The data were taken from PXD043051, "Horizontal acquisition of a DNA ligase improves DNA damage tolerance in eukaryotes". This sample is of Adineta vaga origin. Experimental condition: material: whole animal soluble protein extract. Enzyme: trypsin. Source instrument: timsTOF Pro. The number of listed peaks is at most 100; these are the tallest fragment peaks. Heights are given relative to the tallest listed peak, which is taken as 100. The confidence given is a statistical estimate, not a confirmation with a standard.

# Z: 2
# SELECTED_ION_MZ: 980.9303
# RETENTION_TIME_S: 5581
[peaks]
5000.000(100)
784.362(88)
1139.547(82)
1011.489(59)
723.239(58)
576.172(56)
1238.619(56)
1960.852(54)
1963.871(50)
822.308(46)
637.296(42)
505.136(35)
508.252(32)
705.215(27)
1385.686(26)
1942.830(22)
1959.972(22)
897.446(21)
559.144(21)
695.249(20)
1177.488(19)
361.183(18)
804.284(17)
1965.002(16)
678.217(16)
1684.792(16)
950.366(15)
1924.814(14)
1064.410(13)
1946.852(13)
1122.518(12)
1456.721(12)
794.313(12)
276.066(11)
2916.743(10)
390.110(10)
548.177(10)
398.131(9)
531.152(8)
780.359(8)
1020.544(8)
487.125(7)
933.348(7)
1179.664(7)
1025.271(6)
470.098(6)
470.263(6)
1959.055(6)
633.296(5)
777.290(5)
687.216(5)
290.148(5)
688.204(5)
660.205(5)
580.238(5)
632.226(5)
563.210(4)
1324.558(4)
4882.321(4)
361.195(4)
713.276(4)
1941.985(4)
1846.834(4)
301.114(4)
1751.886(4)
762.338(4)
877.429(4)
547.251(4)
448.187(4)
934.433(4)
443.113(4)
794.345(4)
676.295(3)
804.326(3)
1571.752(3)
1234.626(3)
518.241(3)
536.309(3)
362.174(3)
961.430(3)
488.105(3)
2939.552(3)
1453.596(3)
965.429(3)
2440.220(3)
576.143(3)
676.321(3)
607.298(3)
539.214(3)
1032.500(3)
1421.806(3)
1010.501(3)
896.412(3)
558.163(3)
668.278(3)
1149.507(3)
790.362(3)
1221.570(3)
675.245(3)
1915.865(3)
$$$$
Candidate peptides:
* DC[+57.0215]NDAFVQNIFEFADR (99%)
Modified residues: carbamidomethylation on C2
Ions assigned: y2 (290.148); y3 (361.183); y4 (508.252); y5 (637.296); y6 (784.362); y7 (897.446); y8 (1011.489); y9 (1139.547); y10 (1238.619); y11 (1385.686); y12 (1456.721); y13 (1571.752); b2 (276.066); b3 (390.110); b4 (505.136); b5 (576.172); b6 (723.239); b7 (822.308); b8 (950.366); b9 (1064.410); b10 (1177.488); b11 (1324.558); b12 (1453.596); y9-NH3 (1122.518); b4-H2O (487.125); b4-NH3 (488.105); b5-H2O (558.163); b5-NH3 (559.144); b8-NH3 (933.348); a5 (548.177); a6 (695.249); a7 (794.313); a10 (1149.507); p (1960.852); internal-NDA (301.114)